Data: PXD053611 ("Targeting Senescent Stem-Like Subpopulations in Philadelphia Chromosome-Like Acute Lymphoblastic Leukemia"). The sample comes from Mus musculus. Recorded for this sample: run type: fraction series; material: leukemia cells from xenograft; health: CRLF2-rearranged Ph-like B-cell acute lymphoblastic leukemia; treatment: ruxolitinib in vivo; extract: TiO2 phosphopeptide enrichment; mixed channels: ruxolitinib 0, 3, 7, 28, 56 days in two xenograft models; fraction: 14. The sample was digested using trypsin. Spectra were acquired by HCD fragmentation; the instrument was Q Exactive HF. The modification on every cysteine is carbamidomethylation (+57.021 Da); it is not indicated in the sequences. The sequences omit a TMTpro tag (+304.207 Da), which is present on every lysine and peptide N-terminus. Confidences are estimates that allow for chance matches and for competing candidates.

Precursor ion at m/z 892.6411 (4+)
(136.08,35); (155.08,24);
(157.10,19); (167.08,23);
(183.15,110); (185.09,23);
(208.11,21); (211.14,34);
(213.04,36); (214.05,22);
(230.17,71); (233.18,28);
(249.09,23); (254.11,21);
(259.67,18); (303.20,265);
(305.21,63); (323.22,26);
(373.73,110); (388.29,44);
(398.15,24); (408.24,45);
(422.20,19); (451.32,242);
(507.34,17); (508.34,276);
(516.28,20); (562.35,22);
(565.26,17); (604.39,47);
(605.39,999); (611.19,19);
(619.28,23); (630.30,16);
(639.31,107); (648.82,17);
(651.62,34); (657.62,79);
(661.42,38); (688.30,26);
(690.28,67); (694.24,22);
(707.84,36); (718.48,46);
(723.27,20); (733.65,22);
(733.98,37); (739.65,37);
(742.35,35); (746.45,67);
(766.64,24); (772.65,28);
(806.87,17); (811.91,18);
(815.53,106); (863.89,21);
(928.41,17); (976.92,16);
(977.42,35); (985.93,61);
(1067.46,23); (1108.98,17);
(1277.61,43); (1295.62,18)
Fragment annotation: 451.32 y1, 508.34 y2, 605.39 y3, 303.20 y3^2+, 718.48 y4, 815.53 y5, 259.67 b2^2+, 746.45 b4, 373.73 b4^2+, 565.26 b7^2+, 688.30 b9^2+, 408.24 b5-H3PO4^2+, 516.28 b7-H3PO4^2+, 1277.61 b9-H3PO4, 639.31 b9-H3PO4^2+, 707.84 b10-H3PO4^2+, 155.08 int. PG, 183.15 int. PL-CO, 211.14 int. PL, 249.09 int. TM(+15.99), 136.08 immonium Y, 305.21 whole tag
Possible sequences:
1) GRLDS(+79.97)SEMDHSENEDYTM(+15.99)SS(+79.97)PLPGK selected as M+1, probability 0.45
2) GRLDS(+79.97)SEMDHS(+79.97)ENEDYTM(+15.99)SSPLPGK selected as M+1, probability 0.15
3) GRLDS(+79.97)SEMDHSENEDYTM(+15.99)S(+79.97)SPLPGK selected as M+1, probability 0.10
4) GRLDS(+79.97)SEMDHSENEDYT(+79.97)M(+15.99)SSPLPGK selected as M+1, probability 0.05
5) none of these, probability 0.25
The site of the modification is ambiguous.
Precursor neutral mass: 3566.535 Da (M+1 peak)